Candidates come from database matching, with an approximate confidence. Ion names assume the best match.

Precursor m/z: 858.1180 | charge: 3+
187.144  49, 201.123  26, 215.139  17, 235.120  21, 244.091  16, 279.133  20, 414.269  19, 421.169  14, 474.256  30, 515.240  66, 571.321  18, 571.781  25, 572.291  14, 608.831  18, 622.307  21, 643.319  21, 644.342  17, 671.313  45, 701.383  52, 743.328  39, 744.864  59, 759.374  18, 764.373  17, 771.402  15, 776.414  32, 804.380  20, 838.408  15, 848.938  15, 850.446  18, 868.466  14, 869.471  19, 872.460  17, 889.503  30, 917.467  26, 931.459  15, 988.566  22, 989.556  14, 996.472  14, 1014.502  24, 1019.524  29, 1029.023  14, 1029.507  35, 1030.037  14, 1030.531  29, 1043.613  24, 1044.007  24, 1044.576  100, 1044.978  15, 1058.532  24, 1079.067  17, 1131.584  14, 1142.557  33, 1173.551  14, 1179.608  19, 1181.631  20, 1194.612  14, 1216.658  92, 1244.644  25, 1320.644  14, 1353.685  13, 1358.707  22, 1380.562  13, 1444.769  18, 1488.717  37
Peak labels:
m/z 776.41: y7+
m/z 889.50: y8+ +L
m/z 988.57: y9+ +V
m/z 1216.66: y11+ +PM
m/z 608.83: y11++
m/z 1444.77: y13+ +DI
m/z 1179.61: y21++
m/z 215.14: b2+ +TI
m/z 1029.51: b9+
m/z 622.31: b11++ +VD
m/z 187.14: a2+
Peptide call: TIPHSVEQHVDIPMVLSAETQLK
Certainty: high
Could also be: none close
Chemical formula: C113H186N30O36S; Calculated monoisotopic mass: 2571.3367 Da; Precursor error: -1.7 ppm; Intensity explained: 22%; Backbone bonds with an ion: 8 of 22; Stretches of unproven order: T1-I2, P3-H9, P13-M14, S17-K23
Probably mixed in: VKPAFDWLDNGNALR, charge 2, m/z 858.45; its peaks: y6+ 644.34, y7+ 759.37, y8+ 872.46, y9+ 1058.53, y13+ 1488.72

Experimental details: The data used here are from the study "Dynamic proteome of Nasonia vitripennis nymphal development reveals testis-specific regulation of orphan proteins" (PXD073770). Organism of origin: Nasonia vitripennis. Protein digestion was performed with trypsin. What were the spectra measured on? Q Exactive HF.